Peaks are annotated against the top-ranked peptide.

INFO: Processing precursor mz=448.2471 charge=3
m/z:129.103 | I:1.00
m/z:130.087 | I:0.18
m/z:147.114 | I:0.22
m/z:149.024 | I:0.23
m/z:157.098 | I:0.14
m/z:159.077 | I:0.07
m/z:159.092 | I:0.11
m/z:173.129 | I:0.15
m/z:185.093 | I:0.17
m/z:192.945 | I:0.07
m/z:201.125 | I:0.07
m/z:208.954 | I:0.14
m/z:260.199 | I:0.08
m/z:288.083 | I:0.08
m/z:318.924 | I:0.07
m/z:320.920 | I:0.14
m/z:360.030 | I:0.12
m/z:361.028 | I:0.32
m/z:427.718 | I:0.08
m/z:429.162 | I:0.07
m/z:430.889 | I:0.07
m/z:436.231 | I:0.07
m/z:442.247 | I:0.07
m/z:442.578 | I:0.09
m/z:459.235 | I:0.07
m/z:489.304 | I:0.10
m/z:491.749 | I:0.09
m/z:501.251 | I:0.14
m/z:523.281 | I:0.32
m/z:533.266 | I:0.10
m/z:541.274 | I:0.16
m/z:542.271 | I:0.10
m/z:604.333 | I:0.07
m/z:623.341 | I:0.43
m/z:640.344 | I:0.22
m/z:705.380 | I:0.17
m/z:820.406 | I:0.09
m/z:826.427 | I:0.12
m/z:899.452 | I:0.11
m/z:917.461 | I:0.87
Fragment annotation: 147.11 (y1 +K), 260.20 (y2 +L), 489.30 (y4 +QT), 604.33 (y5 +D), 705.38 (y6 +T), 820.41 (y7 +D), 917.46 (y8 +P), 459.24 (y8²⁺), 523.28 (y9²⁺ +K), 623.34 (y11²⁺ +SI), 185.09 (b2 +PS), 427.72 (b8²⁺), 491.75 (b9²⁺ +Q), 542.27 (b10²⁺ +T), 129.10 (y1-H2O), 130.09 (y1-NH3), 899.45 (y8-H2O), 533.27 (b10-H2O²⁺), 157.10 (a2), 442.25 (prec-H2O³⁺), 173.13 (int(SI-CO)), 201.13 (int(SI)), 429.16 (int(PDTD)), 442.58 (prec-H2O³⁺+i)
Best candidate: PSIKPDTDQTLK
ID confidence: 0.99
Next best: nothing close
Modifications: none
Monoisotopic mass: 1341.7140 Da
Error: +4.1 ppm
Matched intensity: 69%
Bonds covered: 11 of 11
Species: Homo sapiens
Observed mass: 1341.719 Da

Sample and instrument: The sample originates from Homo sapiens. Fragmentation type: HCD.